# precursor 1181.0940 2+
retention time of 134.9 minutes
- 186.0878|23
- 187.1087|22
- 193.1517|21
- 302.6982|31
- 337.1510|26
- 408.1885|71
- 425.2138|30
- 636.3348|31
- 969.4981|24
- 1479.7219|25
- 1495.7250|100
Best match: SVGQAFLYPDNSLSFVDNFLK (very likely, 90%)
Mods: none
Molecular formula: C110H161N25O33
Theoretical neutral mass: 2360.1689 Da
Error: +1.9 ppm
Intensity explained: 63%
Bonds covered: 5 of 20
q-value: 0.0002
Marked peaks: int. GQ (186.0878), b2 (187.1087), b5-H2O (425.2138), y5 (636.3348), y8 (969.4981), b14 (1479.7219), y13 (1495.7250)

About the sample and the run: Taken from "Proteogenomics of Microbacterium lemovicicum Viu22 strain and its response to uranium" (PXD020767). The sample material stems from Microbacterium sp. LEw-1055. Conditions of this sample: strain: Viu22. Protease: trypsin. MS instrument: Q Exactive HF.